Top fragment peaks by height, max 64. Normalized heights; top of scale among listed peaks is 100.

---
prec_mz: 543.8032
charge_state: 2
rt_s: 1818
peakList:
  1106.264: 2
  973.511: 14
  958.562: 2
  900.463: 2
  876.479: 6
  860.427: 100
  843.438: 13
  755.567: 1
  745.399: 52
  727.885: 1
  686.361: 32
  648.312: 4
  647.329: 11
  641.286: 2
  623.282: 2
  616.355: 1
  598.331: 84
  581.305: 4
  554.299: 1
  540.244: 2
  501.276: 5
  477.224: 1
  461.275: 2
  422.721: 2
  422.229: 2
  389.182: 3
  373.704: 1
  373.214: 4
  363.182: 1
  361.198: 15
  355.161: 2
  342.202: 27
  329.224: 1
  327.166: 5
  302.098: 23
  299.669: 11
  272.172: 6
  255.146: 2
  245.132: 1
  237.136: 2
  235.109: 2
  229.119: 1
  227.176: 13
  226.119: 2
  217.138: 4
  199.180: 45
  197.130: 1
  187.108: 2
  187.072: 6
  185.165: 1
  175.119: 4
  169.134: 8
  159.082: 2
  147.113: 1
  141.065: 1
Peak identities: y1 175.119 | a2 199.180 | int. PQ 226.119 | b2 227.176 | int. LD 229.119 | y2-NH3 255.146 | y2 272.172 | y5 2+ 299.669 | int. PQT 327.166 | b3 342.202 | y4 501.276 | y5-NH3 581.305 | y5 598.331 | y6 745.399 | y7 860.427 | y8 973.511
Sequence: LLDFPQTPR [99%]
Molecular formula: C50H79N13O14
Precursor mass error: +4.5 ppm
Intensity explained: 68%
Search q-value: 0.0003
Measured neutral mass: 1085.592 Da
Specificity: one end was not made by the enzyme
Order taken from the database: Q6-T7

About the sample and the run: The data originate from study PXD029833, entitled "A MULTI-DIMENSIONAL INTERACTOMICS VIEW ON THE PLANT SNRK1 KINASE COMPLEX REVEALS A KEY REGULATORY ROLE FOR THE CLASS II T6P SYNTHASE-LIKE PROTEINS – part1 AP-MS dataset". Sample source (organism): Arabidopsis thaliana. Proteolytic enzyme: trypsin.